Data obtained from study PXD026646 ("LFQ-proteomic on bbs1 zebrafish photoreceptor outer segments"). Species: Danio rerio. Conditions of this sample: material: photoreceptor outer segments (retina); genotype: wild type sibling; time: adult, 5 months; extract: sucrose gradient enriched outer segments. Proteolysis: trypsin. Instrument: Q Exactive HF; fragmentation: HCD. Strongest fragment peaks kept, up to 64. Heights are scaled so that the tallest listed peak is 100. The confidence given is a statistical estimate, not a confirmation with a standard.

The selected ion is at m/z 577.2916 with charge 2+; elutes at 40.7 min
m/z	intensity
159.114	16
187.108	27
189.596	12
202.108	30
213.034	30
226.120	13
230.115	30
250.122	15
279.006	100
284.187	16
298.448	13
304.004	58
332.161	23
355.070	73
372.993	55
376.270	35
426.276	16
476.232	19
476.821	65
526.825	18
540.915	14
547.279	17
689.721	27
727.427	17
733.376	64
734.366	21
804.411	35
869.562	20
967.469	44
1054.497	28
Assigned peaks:
a2: 159.114
b2: 187.108
b3-H2O: 332.161
y4: 476.232
y5: 547.279
y7: 733.376
y8: 804.411
y9: 967.469
y10: 1054.497
Rank 1: VSYASVADVDK
Assignment confidence: 99%
PTMs: none; Cleavages seen: 6 of 10; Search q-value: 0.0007; Source protein: 10-formyltetrahydrofolate dehydrogenase (aldh1l2, A0A8M1RK21); Position in protein: 474-484; Neutral mass: 1152.569 Da; Residues whose order the peaks leave open: S5-V6, D8-K11